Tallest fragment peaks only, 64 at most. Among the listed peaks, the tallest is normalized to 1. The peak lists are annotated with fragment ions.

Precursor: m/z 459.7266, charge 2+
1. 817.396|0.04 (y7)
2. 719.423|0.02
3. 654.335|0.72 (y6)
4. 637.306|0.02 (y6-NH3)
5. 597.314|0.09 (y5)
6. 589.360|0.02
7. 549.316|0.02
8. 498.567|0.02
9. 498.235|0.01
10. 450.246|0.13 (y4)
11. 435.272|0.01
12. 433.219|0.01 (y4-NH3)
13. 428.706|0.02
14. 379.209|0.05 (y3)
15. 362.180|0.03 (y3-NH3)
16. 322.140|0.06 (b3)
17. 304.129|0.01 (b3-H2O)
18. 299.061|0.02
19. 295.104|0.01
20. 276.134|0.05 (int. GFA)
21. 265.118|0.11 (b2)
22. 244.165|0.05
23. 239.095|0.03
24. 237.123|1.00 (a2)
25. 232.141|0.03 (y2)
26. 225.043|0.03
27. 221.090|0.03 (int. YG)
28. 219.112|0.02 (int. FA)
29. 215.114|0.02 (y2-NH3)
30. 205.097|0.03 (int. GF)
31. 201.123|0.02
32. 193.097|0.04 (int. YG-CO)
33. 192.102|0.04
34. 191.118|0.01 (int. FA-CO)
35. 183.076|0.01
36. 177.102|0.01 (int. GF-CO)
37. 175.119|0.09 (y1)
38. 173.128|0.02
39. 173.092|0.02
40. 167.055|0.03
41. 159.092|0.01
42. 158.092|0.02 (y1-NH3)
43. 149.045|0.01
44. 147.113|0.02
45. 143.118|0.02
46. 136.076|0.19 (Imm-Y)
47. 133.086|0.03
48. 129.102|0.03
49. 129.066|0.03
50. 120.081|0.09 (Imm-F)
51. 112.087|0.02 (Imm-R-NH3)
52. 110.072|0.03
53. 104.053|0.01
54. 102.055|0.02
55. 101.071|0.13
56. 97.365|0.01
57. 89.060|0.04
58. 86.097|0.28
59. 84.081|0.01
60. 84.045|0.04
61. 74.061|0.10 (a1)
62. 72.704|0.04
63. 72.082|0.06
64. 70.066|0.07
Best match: TYGFAFGR
Probability correct: 0.99
Runners-up: none
PTMs: none
Calculated mass: 917.4396 Da
Share of listed intensity explained: 70%
Cleavages seen: 7 of 7
Species: Paracoccus denitrificans
Order not fixed by the main ion series: none

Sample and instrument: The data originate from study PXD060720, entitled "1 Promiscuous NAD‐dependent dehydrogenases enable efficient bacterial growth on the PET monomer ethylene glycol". The sample analysed here came from Paracoccus denitrificans SD1. The sample: material: cells. Proteins were proteolysed with trypsin. Peptides were fragmented with HCD and the spectra were recorded on Orbitrap Exploris 480.